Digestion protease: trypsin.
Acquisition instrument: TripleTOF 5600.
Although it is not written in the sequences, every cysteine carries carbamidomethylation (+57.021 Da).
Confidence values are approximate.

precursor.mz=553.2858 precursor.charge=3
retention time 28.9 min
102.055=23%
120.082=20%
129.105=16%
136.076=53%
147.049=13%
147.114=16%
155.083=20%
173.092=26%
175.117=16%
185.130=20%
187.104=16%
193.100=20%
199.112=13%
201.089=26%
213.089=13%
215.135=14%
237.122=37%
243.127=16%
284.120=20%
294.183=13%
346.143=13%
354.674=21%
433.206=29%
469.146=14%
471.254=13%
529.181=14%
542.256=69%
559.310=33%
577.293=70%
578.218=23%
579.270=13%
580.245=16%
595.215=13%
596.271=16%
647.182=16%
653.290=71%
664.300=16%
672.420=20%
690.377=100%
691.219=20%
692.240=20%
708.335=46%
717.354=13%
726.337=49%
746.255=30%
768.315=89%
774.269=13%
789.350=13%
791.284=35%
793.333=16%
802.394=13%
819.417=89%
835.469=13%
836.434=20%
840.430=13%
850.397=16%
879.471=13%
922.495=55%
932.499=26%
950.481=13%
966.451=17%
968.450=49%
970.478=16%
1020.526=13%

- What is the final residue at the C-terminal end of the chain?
  It is lysine (K).

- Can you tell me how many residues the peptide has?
  Residue count: 15.

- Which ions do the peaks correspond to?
  102.055 Imm-E
120.082 Imm-F
147.114 y1
284.120 internal GPE
294.183 y2
354.674 b7-H2O++
542.256 b5
577.293 y5
690.377 y6
708.335 b7-H2O
726.337 b7
802.394 y7-NH3
819.417 y7
932.499 y8
968.450 b9

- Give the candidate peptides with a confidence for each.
  KDPSNPSIELGPEFK
Confidence: secure

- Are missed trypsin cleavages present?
  1; cleavage was missed after K1.